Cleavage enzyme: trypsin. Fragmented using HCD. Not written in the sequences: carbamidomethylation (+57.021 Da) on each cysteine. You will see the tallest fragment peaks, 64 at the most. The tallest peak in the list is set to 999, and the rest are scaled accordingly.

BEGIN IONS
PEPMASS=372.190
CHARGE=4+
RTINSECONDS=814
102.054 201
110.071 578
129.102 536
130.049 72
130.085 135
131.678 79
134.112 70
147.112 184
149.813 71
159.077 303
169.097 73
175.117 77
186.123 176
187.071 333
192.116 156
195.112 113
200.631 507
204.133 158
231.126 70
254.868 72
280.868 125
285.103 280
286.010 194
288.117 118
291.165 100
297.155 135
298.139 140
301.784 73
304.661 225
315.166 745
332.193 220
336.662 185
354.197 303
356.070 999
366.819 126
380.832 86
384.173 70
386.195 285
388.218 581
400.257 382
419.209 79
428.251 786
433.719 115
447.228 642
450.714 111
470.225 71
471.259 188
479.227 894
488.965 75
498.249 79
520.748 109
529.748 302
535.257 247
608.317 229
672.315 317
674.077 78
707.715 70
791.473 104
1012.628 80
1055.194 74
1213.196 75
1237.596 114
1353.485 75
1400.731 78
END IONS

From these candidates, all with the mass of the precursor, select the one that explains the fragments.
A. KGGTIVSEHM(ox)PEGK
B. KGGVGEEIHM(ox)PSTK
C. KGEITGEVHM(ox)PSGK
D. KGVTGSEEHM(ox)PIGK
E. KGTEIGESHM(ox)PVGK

C, KGEITGEVHM(ox)PSGK. b and y ions that find a matching peak: 3 for A, 2 for B, 14 for C, 3 for D and 9 for E.

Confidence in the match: confident, 99%
Peak annotations:
y1	147.112
y2	204.133
y3	291.165
y4	388.218
y5	535.257
y6	672.315
y6(2+)	336.662
y7(2+)	386.195
y8(2+)	450.714
y9(2+)	479.227
y10(2+)	529.748
b2	186.123
b3	315.166
b4	428.251
y1-H2O	129.102
y1-NH3	130.085
y5-CH4SO	471.259
y6-CH4SO	608.317
y6-CH4SO(2+)	304.661
y7-CH4SO(2+)	354.197
y9-CH4SO(2+)	447.228
y9-H2O(2+)	470.225
y10-H2O(2+)	520.748
b2-NH3	169.097
b3-H2O	297.155
b3-NH3	298.139
a4	400.257
internal TG	159.077
internal GE	187.071
internal HM(ox)	285.103
internal TGE	288.117
immonium E	102.054
immonium H	110.071